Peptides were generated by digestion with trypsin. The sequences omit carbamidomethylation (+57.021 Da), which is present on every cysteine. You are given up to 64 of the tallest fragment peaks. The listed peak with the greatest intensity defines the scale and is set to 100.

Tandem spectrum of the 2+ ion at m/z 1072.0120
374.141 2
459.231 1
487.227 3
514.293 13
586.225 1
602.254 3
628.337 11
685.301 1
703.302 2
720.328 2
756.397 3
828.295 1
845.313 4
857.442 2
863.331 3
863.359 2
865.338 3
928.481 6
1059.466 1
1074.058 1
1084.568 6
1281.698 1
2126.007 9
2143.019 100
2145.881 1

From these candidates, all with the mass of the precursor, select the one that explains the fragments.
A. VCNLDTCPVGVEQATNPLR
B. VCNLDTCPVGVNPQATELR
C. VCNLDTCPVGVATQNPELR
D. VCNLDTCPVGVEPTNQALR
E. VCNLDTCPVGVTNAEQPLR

The peptide is VCNLDTCPVGVATQNPELR (C).

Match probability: 99%
Peaks accounted for:
374.141: b3
459.231: a4
487.227: b4
514.293: y4
602.254: b5
628.337: y5
685.301: b6-H2O
703.302: b6
756.397: y6
845.313: b7-H2O
857.442: y7
863.331: b7
928.481: y8
1059.466: b9
1084.568: y10
2143.019: p